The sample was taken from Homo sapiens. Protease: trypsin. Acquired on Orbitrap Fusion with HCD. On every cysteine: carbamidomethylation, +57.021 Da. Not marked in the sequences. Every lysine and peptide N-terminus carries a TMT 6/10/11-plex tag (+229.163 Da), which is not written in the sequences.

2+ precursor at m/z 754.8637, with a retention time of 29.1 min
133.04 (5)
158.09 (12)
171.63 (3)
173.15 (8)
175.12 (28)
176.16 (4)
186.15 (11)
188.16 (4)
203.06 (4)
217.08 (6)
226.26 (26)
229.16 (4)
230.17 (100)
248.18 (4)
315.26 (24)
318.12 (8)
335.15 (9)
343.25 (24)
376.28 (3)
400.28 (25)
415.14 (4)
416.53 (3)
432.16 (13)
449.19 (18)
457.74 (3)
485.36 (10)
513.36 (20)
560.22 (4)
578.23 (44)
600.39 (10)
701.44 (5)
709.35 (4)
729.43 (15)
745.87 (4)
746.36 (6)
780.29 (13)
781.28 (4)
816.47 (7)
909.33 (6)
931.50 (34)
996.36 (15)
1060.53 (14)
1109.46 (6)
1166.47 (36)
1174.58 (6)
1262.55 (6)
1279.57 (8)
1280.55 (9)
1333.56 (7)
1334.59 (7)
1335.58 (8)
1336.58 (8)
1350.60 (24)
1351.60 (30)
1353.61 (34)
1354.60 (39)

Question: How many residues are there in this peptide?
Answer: The peptide is 11 residues long.

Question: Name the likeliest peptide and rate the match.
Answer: LGLSESDENCR
ID confidence: near certain, 99%
Other candidates: none

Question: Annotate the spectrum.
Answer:
133.04	imm C(cam)
158.09	y1-NH3
175.12	y1
203.06	internal-SD
217.08	internal-SE
230.17	tag ion
315.26	a1
318.12	y2-NH3
335.15	y2
343.25	b1
400.28	b2
432.16	y3-NH3
449.19	y3
485.36	a3
513.36	b3
560.22	y4-H2O
578.23	y4
600.39	b4
701.44	a5
729.43	b5
780.29	y6
816.47	b6
909.33	y7
931.50	b7
996.36	y8
1060.53	b8
1109.46	y9
1166.47	y10
1174.58	b9

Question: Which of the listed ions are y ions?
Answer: y1, y2, y3, y4, y6, y7, y8, y9 and y10.